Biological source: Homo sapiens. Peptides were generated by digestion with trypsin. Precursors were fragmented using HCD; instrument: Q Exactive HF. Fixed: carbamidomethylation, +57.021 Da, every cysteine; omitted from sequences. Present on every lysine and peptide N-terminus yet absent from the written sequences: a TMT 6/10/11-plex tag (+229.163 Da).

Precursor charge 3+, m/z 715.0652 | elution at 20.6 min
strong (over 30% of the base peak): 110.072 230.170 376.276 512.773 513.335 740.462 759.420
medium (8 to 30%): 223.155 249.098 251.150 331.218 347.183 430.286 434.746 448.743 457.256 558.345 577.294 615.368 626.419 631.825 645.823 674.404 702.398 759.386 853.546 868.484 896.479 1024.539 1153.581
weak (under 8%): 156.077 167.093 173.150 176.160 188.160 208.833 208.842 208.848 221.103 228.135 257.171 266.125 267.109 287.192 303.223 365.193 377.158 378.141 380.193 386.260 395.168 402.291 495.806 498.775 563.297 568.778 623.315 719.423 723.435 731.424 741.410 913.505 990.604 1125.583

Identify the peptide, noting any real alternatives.
TVQGSGHQEHINIHK
Conf.: firm, 99%
Other candidates: n/a

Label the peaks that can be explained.
Imm-H 110.072
intact tag 230.170
y2 513.335
y1 376.276
y4 740.462
b6 759.420
b8^2 512.773
b9^2 577.294
b7 896.479
b7^2 448.743
y3 626.419
b1 331.218
b9 1153.581
b5 702.398
a7 868.484
y5 853.546
b10^2 645.823
b3 558.345
b2 430.286
int(HI-CO) 223.155
b8 1024.539
b4 615.368
a5 674.404
int(HI) 251.150
b12^2 759.386
int(EH-H2O) 249.098
a1 303.223
int(EH) 267.109
int(HIN) 365.193
y6 990.604
y2^2 257.171
b6-H2O 741.410
y4-NH3 723.435
int(EHI) 380.193
int(VQ) 228.135
a6 731.424
int(HQE-H2O) 377.158
a2 402.291
b9-NH3^2 568.778
int(HQ) 266.125
a9 1125.583
y6^2 495.806
int(HQE) 395.168

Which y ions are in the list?
y1, y2, y3, y4, y5 and y6.

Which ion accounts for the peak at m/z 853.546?
The signal at m/z 853.546 corresponds to y5, namely the last 5 residues (INIHK), charge 1+.

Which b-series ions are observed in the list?
b1, b2, b3, b4, b5, b6, b7, b8, b9, b10 and b12.

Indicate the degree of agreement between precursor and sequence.
With a calculated m/z of 715.0639, the error comes to +1.8 ppm.